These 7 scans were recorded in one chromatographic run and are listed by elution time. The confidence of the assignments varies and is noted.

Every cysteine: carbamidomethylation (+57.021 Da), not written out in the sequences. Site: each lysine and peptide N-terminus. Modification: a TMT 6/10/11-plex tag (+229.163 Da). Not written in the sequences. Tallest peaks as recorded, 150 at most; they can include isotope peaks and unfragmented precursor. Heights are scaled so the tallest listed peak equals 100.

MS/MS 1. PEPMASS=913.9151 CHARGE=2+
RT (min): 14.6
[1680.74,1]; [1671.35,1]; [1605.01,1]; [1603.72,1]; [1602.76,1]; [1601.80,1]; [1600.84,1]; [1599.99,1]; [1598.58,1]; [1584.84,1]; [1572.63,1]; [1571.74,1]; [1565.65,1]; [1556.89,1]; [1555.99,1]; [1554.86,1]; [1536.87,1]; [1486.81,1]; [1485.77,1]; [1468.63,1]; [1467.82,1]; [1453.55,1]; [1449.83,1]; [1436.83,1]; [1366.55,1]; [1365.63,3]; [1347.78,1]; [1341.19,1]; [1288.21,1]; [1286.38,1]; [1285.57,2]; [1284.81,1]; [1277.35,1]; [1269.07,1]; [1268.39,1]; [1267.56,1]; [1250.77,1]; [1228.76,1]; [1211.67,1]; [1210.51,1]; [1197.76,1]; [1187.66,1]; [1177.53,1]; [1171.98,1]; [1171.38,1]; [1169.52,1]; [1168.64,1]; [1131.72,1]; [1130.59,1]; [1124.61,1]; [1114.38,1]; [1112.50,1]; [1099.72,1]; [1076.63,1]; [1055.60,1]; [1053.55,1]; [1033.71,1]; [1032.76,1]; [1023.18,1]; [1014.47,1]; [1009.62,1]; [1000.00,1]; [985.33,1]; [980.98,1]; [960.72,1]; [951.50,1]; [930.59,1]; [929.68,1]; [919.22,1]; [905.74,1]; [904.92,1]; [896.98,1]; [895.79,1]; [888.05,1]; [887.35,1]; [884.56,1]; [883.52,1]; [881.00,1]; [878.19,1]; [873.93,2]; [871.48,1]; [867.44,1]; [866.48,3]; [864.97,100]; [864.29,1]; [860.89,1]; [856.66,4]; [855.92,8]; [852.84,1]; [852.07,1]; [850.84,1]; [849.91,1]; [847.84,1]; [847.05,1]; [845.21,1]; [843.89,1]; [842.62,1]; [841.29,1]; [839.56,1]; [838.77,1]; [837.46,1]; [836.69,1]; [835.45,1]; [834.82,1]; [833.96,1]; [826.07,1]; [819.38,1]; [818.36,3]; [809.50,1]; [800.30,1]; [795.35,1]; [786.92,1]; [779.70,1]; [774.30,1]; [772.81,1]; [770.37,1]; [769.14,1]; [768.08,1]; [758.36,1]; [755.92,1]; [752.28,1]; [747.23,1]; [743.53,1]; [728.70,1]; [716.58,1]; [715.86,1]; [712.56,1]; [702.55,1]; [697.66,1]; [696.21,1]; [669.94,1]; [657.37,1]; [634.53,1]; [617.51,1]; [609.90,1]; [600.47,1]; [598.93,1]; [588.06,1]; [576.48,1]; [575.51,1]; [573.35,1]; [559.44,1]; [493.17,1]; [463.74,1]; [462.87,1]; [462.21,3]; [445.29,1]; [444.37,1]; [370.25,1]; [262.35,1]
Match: SGSRPQS[+79.9663]PSGDAESR
Assignment confidence: very likely, 85%
Runners-up: n/a
PTMs: phosphorylation on S7
Formula: C66[13C]4H117N23[15N]O31P
Mass error: -0.1 ppm
Explained intensity: 60%
Source protein: Kelch repeat and BTB domain-containing protein 11 (Kbtbd11, Q8BNW9)
Protein positions: 314-328
Labelled peaks: p-H3PO4++ (864.97), y4+ (462.21), b11+ (1365.63), y8+ (818.36), b11+ iso1 (1366.55), y8+ iso1 (819.38)

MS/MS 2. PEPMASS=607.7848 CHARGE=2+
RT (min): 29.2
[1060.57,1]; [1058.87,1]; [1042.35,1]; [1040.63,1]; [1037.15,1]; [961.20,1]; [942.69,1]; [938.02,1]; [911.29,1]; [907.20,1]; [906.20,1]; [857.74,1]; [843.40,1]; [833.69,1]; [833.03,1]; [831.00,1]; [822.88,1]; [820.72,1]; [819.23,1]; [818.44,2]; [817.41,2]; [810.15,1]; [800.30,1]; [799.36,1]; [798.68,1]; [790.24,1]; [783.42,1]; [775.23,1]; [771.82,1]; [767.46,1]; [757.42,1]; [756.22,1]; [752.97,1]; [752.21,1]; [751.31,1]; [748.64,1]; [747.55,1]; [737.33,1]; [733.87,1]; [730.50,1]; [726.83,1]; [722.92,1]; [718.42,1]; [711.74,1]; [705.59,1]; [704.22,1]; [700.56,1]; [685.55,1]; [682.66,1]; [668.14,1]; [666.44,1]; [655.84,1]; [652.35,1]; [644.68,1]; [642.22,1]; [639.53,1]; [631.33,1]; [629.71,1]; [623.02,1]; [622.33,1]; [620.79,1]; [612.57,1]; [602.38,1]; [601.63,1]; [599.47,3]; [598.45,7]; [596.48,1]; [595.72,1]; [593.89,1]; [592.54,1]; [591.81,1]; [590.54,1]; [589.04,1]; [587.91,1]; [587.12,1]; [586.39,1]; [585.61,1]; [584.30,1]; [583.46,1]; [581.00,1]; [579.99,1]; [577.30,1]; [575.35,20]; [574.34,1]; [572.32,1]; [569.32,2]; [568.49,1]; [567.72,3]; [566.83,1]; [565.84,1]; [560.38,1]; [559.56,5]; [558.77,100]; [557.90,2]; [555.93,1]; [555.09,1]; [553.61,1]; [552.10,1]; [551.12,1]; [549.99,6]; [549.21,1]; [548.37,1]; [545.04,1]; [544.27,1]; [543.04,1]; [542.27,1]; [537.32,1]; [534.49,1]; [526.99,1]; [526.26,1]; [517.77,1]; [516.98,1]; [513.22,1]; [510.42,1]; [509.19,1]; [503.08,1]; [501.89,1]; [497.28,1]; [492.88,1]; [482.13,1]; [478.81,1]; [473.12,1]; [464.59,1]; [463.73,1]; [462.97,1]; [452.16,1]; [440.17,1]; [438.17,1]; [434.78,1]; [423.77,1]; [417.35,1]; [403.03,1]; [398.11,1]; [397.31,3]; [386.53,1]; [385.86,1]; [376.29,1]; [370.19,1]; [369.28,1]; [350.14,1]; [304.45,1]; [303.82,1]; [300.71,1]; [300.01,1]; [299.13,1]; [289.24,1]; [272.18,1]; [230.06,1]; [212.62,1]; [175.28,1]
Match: unidentified

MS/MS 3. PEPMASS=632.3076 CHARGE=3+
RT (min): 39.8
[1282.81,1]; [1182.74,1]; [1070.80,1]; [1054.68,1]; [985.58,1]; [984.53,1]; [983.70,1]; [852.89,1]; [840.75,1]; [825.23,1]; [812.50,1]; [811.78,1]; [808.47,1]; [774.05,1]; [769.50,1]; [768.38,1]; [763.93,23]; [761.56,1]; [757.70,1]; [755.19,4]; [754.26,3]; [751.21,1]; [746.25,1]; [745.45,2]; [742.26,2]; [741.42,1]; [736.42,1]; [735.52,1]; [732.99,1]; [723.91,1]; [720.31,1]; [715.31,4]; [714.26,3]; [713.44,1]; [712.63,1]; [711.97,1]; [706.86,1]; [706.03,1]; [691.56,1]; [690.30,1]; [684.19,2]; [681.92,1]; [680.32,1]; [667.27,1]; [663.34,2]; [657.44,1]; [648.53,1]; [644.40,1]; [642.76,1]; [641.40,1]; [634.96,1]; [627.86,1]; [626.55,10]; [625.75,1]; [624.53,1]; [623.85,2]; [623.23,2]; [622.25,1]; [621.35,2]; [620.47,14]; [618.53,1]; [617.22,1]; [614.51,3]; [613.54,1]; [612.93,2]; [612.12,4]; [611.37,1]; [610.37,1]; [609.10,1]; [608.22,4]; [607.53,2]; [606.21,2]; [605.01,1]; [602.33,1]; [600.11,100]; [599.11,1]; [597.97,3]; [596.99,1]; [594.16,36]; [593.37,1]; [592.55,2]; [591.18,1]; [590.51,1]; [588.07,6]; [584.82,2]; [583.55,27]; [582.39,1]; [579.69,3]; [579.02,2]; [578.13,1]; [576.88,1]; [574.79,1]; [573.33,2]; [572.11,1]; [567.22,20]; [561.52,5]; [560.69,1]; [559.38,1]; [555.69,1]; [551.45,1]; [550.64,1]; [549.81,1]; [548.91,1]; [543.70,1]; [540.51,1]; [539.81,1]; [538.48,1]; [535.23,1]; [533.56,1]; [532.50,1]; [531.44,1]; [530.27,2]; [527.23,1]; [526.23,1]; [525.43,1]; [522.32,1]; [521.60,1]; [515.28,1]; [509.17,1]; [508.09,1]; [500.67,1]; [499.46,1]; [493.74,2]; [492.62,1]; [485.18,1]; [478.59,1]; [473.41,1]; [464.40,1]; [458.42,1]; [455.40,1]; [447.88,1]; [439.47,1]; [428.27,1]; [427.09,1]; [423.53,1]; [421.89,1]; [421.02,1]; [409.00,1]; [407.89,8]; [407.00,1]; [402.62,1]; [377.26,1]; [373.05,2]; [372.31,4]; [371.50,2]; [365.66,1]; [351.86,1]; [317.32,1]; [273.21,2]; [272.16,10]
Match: no confident match

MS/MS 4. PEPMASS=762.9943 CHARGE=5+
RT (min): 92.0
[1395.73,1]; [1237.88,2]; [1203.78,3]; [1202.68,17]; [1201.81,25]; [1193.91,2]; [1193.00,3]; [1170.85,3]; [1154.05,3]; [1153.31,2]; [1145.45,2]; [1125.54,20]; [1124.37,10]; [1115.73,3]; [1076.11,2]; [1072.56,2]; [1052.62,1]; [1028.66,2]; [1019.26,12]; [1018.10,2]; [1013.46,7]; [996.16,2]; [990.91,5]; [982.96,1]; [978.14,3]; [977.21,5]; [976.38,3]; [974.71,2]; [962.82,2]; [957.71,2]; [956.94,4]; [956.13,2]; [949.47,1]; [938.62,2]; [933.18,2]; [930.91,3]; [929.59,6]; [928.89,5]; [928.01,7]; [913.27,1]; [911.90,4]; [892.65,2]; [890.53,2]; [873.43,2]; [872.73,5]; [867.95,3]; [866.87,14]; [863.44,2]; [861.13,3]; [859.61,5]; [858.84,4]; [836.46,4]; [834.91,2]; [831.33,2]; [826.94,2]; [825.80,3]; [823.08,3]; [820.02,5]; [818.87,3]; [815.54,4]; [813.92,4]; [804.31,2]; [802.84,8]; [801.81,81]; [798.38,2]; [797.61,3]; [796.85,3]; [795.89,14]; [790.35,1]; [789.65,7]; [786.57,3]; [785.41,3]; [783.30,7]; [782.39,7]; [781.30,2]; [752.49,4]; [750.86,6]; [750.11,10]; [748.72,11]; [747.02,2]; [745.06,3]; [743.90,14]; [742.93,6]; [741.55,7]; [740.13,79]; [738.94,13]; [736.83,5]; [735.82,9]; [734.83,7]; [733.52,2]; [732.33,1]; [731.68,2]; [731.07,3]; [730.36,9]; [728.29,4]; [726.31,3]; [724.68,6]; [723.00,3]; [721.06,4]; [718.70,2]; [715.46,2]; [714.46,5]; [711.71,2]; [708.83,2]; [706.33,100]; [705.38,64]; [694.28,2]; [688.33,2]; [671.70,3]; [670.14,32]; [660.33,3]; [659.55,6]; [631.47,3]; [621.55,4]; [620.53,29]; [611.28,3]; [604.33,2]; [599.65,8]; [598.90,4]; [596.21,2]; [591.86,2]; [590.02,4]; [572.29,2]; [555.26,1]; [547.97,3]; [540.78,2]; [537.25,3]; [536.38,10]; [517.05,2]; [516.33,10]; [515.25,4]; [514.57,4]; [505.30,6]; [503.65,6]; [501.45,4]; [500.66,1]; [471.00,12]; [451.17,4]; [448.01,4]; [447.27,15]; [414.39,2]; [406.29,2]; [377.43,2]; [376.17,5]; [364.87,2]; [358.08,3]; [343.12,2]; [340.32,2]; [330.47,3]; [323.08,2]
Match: KAEAAAAPAVAPGPAQPGHVS[+79.9663]PTPATTS[+79.9663]PGEK
Assignment confidence: toss-up, 45%
Runners-up: KAEAAAAPAVAPGPAQPGHVSPT[+79.9663]PATTS[+79.9663]PGEK (long shot, 30%); KAEAAAAPAVAPGPAQPGHVS[+79.9663]PT[+79.9663]PATTSPGEK (long shot, 5%); KAEAAAAPAVAPGPAQPGHVS[+79.9663]PTPATT[+79.9663]SPGEK (long shot, 5%)
Labelled peaks (best match): y21+++ (801.81), b11++ (705.38), b10++ (670.14), b9++ (620.53), y21++ (1201.81), b20++ (1125.54), b28-H3PO4+++ or y30-H3PO4+++ (1019.26), y19++ (1124.37), b7++ (536.38), y19+++ (750.11), b5+ (929.59), y2+ (505.30)

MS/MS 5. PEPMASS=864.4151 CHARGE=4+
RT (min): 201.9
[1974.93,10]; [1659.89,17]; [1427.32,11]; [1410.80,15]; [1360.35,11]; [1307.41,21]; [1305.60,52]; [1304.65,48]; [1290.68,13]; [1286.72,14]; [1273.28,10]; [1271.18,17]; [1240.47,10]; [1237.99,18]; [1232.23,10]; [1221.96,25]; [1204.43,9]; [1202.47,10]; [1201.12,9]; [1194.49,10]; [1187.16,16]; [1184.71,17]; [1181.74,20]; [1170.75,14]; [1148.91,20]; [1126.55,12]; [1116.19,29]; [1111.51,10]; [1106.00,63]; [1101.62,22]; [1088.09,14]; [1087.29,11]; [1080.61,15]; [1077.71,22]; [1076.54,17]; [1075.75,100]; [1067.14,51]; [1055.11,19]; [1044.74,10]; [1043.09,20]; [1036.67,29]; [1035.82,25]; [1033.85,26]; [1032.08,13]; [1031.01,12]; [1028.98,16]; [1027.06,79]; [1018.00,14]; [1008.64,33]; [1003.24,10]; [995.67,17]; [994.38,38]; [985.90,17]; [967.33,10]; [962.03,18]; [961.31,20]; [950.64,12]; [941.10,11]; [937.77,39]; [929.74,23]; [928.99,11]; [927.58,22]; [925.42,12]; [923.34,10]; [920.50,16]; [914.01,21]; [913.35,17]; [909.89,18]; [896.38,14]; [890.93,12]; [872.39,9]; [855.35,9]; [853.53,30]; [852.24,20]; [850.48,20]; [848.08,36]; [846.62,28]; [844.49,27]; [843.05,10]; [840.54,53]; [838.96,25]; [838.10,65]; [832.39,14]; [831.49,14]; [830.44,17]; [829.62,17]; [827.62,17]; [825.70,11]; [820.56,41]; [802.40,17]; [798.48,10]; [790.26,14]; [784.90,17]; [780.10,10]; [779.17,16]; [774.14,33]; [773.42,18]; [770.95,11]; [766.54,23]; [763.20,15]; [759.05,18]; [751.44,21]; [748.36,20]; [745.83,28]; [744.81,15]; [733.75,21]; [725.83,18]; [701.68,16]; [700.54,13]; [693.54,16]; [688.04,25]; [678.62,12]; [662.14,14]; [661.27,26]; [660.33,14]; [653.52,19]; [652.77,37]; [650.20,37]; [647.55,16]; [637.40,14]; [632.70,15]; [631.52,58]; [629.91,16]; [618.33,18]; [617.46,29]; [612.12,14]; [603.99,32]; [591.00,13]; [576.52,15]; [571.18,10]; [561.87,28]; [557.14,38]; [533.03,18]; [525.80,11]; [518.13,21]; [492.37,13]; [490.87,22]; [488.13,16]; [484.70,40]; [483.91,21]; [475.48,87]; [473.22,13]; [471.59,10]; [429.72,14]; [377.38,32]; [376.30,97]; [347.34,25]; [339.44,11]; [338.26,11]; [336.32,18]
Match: SGDAAGQISDASGMSRPSGMGFAS[+79.9663]STVGVTK
Assignment confidence: long shot, 25%
Runners-up: SGDAAGQISDASGMSRPSGMGFASST[+79.9663]VGVTK (long shot, 10%); SGDAAGQISDASGMSRPSGMGFASSTVGVT[+79.9663]K (long shot, 5%); SGDAAGQISDASGMSRPSGMGFASS[+79.9663]TVGVTK (long shot, 5%)
Labelled peaks (best match): b21++ (1075.75), y1+ (376.30), y10+ (1305.60), y24-H3PO4+++ (848.08), b15-H2O++ (774.14), y1+ iso1 (377.38), y18++ (1055.11), b23++ or b11-H2O+ (1184.71), y7+ (920.50), y3+ (576.52), b7-H2O+ (798.48), b11+ (1202.47)

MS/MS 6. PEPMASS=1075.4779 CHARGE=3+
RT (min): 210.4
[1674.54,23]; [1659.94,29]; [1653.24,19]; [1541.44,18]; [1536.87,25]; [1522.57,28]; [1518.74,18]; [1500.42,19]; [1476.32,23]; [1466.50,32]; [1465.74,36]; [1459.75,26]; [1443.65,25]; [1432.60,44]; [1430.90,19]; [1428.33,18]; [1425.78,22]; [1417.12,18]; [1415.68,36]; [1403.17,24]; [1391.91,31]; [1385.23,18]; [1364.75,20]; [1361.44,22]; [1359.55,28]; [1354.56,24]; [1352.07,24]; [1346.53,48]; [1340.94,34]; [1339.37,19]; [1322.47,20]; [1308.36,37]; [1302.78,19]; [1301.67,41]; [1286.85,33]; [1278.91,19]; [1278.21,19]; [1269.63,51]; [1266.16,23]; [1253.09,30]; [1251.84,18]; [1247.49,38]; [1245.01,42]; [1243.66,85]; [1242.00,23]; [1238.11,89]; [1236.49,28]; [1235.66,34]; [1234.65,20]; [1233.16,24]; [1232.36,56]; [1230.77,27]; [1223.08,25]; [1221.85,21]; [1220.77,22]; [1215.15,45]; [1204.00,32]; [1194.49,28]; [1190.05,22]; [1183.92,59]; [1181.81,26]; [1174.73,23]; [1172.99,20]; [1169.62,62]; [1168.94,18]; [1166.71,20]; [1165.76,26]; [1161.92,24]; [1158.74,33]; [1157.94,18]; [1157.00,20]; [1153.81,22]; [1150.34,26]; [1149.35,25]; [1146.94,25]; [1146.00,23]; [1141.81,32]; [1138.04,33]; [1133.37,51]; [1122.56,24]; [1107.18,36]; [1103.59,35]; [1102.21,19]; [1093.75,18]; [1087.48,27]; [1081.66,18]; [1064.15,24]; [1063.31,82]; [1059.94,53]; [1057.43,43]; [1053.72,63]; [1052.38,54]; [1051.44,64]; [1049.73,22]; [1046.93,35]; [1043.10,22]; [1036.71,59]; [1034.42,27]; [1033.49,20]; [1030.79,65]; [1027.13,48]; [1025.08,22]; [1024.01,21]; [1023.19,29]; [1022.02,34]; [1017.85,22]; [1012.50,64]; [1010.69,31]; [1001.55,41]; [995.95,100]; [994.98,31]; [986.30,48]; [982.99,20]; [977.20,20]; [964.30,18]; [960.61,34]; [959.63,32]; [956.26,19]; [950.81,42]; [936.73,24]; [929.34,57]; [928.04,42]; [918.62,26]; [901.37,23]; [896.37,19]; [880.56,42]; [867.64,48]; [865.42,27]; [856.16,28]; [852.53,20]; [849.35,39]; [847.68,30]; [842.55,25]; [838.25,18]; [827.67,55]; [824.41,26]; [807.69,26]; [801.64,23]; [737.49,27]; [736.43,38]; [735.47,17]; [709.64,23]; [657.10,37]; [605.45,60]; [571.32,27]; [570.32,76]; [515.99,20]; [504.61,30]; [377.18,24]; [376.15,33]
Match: no peptide assigned

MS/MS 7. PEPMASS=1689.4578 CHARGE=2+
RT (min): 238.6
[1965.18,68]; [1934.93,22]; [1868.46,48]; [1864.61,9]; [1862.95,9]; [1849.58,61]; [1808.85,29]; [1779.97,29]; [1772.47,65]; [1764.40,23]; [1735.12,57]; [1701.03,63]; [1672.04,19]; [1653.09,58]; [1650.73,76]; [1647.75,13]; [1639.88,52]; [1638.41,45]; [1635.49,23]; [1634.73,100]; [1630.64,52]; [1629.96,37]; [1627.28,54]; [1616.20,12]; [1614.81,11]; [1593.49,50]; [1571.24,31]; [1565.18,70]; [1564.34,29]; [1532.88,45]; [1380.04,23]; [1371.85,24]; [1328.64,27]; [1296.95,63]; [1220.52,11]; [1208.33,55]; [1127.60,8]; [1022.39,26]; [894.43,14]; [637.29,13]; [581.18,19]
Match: unknown

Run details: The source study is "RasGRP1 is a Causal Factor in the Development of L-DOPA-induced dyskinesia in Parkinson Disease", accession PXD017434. The specimen is from Mus musculus. The study asks how striatal RasGRP1 contributes to L-DOPA-induced dyskinesia in a 6-hydroxydopamine lesioned mouse model of Parkinson disease. Striatum from wild type and RasGRP1 knockout mice treated with L-DOPA was analysed by TMT-labelled phosphoproteomics, with both genotypes multiplexed in each plex. Sample conditions: material: striatum; treatment: L-DOPA; extract: phosphopeptide enrichment (Fe-NTA). The proteins had been digested by trypsin. How were the spectra acquired? On Orbitrap Fusion, using CID. MS2 resolution: low (0.5 m/z tolerance).